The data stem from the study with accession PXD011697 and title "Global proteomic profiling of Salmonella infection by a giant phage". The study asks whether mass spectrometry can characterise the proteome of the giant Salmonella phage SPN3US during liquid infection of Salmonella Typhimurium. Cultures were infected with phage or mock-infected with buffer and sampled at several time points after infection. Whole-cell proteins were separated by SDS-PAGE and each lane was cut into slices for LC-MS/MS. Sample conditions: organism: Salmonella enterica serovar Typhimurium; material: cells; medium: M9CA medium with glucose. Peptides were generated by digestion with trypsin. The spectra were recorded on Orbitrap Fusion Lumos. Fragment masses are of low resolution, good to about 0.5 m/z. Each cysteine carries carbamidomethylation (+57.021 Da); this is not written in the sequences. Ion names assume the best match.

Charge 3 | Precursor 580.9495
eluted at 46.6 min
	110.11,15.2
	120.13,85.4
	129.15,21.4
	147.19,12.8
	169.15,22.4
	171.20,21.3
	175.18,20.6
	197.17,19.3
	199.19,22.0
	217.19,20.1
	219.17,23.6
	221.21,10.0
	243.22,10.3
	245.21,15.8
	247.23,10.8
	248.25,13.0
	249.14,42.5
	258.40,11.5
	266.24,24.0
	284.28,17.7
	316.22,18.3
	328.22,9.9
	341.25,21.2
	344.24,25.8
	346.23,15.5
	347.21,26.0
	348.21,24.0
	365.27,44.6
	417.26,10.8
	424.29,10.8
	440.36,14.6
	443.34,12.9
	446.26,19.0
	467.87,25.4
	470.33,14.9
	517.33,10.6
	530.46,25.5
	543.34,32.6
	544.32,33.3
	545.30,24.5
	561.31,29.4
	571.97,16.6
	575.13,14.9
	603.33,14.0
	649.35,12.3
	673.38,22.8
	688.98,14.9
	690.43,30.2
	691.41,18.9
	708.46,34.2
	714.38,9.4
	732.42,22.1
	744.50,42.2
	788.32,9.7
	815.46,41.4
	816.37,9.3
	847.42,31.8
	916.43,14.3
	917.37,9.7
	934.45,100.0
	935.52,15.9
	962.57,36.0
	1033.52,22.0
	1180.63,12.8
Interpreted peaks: y1 (147.19); y2 (284.28); y3 (341.25); y3++ (171.20); y4 (440.36); y5 (603.33); y6 (732.42); y7 (847.42); y7++ (424.29); y8 (934.45); y8++ (467.87); y9 (1033.52); y9++ (517.33); y10 (1180.63); y12++ (688.98); b3 (365.27); b6 (708.46); y1-H2O (129.15); y6-H2O (714.38); y8-H2O (916.43); b2-H2O (248.25); b2-NH3 (249.14); b3-H2O (347.21); b5-H2O (543.34); b5-NH3 (544.32); b6-H2O (690.43); b2 or y2-H2O (266.24); prec-H2O+++ (575.13); H immonium (110.11); F immonium (120.13); y8-H2O iso1 (917.37); y8 iso1 (935.52)
Likeliest peptide: QHVPVFVSDEM[+31.9898]VGHK (probable)
Matched intensity: 57%
Cleavages seen: 11 of 14
Observed mass: 1739.827 Da
Residues whose order the peaks leave open: Q1-V3, P4-V5